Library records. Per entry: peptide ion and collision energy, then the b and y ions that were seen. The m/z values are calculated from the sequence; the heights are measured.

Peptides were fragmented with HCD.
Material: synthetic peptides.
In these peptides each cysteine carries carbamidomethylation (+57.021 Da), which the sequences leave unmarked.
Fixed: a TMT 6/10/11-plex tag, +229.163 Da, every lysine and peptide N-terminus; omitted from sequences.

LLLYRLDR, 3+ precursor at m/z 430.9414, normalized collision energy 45
175.119;88 "y1+"
280.169;1 "y4++"
290.146;10 "y2+"
343.254;100 "b1+"
361.701;2 "y5++"
403.230;17 "y3+"
418.243;3 "y6++"
444.797;2 "b5++"
456.338;58 "b2+"
474.785;4 "y7++"
569.422;12 "b3+"
732.486;2 "b4+"

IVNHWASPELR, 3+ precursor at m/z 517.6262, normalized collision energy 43
175.119;31 "y1+"
257.653;2 "y4++"
288.203;49 "y2+"
343.254;43 "b1+"
347.216;15 "b4++"
417.246;4 "y3+"
440.256;2 "b5++"
442.323;44 "b2+"
475.774;3 "b6++"
514.298;15 "y4+"
519.290;1 "b7++"
556.366;100 "b3+"
601.330;19 "y5+"
672.367;44 "y6+"
693.424;18 "b4+"
858.447;13 "y7+"

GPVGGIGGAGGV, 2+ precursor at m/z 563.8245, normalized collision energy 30
118.086;39 "y1+"
175.108;44 "y2+"
232.129;45 "y3+"
287.192;3 "b1+"
303.166;11 "y4+"
360.188;10 "y5+"
417.209;19 "y6+"
483.313;31 "b3+"
540.334;11 "b4+"
597.356;100 "b5+"
710.440;66 "b6+"
767.461;36 "b7+"
824.483;64 "b8+"
895.520;49 "b9+"
952.541;23 "b10+"
1009.563;18 "b11+"

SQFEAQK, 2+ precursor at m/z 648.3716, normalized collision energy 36
317.202;21 "b1+"
376.276;100 "y1+"
445.261;45 "b2+"
504.334;17 "y2+"
575.371;78 "y3+"
592.329;13 "b3+"
704.414;47 "y4+"
721.372;62 "b4+"
792.409;24 "b5+"
851.482;43 "y5+"
920.468;24 "b6+"
979.541;22 "y6+"

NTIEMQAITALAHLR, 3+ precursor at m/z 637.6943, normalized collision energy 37
175.119;12 "y1+"
248.653;2 "y4++"
288.203;5 "y2+"
340.714;3 "y6++"
391.238;6 "y7++"
425.262;10 "y3+"
445.261;15 "b2+"
496.299;17 "y4+"
558.345;24 "b3+"
609.383;23 "y5+"
680.420;27 "y6+"
687.387;100 "b4+"
781.468;74 "y7+"
818.428;28 "b5+"
894.552;23 "y8+"
946.487;27 "b6+"
965.589;21 "y9+"
1017.524;23 "b7+"
1093.648;5 "y10+"

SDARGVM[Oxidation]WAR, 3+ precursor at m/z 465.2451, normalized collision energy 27
175.119;5 "y1+"
330.187;3 "b4++"
432.229;77 "b2+"
481.753;100 "y8++"
574.790;2 "b8++"
579.271;1 "y4+"
610.308;5 "b9++"
735.361;1 "y6+"

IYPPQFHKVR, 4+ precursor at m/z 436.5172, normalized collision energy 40
175.119;14 "y1+"
274.187;3 "y2+"
316.226;2 "y3++"
343.254;88 "b1+"
384.756;9 "y4++"
458.290;19 "y5++"
506.318;100 "b2+"
522.319;13 "y6++"
570.846;27 "y7++"
619.372;2 "y8++"
631.445;2 "y3+"
768.504;3 "y4+"
915.573;5 "y5+"
1043.631;1 "y6+"

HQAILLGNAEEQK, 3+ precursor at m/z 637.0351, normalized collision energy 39
248.147;35 "b2++"
252.671;3 "y2++"
283.666;95 "b3++"
340.208;87 "b4++"
367.229;22 "b1+"
376.276;70 "y1+"
396.750;41 "b5++"
417.232;8 "y5++"
453.292;10 "b6++"
481.803;8 "b7++"
495.288;27 "b2+"
504.334;48 "y2+"
538.824;8 "b8++"
566.325;100 "b3+"
574.343;13 "b9++"
633.377;54 "y3+"
679.409;88 "b4+"
762.419;37 "y4+"
792.493;60 "b5+"
833.457;13 "y5+"
905.577;11 "b6+"
947.500;5 "y6+"
962.598;9 "b7+"
1004.521;16 "y7+"
1076.641;3 "b8+"

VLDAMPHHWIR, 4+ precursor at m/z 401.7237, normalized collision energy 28
175.119;11 "y1+"
282.489;10 "y6+++"
288.203;6 "y2+"
306.174;15 "y4++"
329.239;60 "b1+"
374.704;63 "y5++"
423.230;100 "y6++"
442.323;31 "b2+"
474.282;24 "y3+"
488.750;9 "y7++"
524.269;8 "y8++"
557.350;80 "b3+"
581.782;10 "y9++"
611.341;70 "y4+"
628.387;66 "b4+"
748.400;10 "y5+"
759.427;2 "b5+"
845.453;12 "y6+"

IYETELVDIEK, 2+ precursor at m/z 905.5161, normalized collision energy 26
343.254;42 "b1+"
376.276;33 "y1+"
505.318;24 "y2+"
506.318;19 "b2+"
618.402;82 "y3+"
635.360;44 "b3+"
733.429;54 "y4+"
832.498;28 "y5+"
865.450;29 "b5+"
945.582;33 "y6+"
978.535;38 "b6+"
1077.603;46 "b7+"
1175.672;36 "y8+"
1192.630;100 "b8+"
1304.715;27 "y9+"
1305.714;31 "b9+"
1434.757;34 "b10+"
1467.778;68 "y10+"

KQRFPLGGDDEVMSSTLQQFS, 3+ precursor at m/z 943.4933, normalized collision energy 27
106.050;6 "y1+"
253.118;37 "y2+"
381.177;31 "y3+"
509.235;16 "y4+"
509.832;6 "b4++"
587.428;2 "b1+"
614.900;8 "b6++"
622.320;4 "y5+"
723.367;4 "y6+"
729.435;22 "b9++"
786.949;26 "b10++"
810.399;2 "y7+"
851.470;18 "b11++"
901.004;57 "b12++"
966.524;61 "b13++"
1010.040;29 "b14++"
1028.472;6 "y9+"
1053.556;29 "b15++"
1104.080;63 "b16++"
1160.622;100 "b17++"
1224.651;96 "b18++"
1288.681;43 "b19++"

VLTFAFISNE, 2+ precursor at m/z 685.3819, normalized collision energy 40
148.060;6 "y1+"
262.103;9 "y2+"
329.239;28 "b1+"
349.135;3 "y3+"
442.323;25 "b2+"
543.370;40 "b3+"
690.439;56 "b4+"
761.476;100 "b5+"
908.544;27 "b6+"

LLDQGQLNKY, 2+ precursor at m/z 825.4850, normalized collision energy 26
343.254;25 "b1+"
456.338;24 "b2+"
539.339;5 "y2+"
571.365;100 "b3+"
653.382;12 "y3+"
654.361;4 "y9++"
699.424;14 "b4+"
734.948;37 "b9++"
756.445;3 "b5+"
766.466;10 "y4+"
884.504;10 "b6+"
894.525;4 "y5+"
951.546;17 "y6+"
997.588;9 "b7+"
1079.605;89 "y7+"
1111.631;7 "b8+"
1194.632;34 "y8+"
1307.716;26 "y9+"

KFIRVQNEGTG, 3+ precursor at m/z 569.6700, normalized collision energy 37
177.087;100 "y2+"
234.108;7 "y3+"
294.218;42 "b1++"
367.752;27 "b2++"
424.294;34 "b3++"
502.344;39 "b4++"
551.879;44 "b5++"
587.428;10 "b1+"
615.908;39 "b6++"
672.929;59 "b7++"
737.451;95 "b8++"
765.961;93 "b9++"
860.422;5 "y8+"
973.506;8 "y9+"
1120.575;17 "y10+"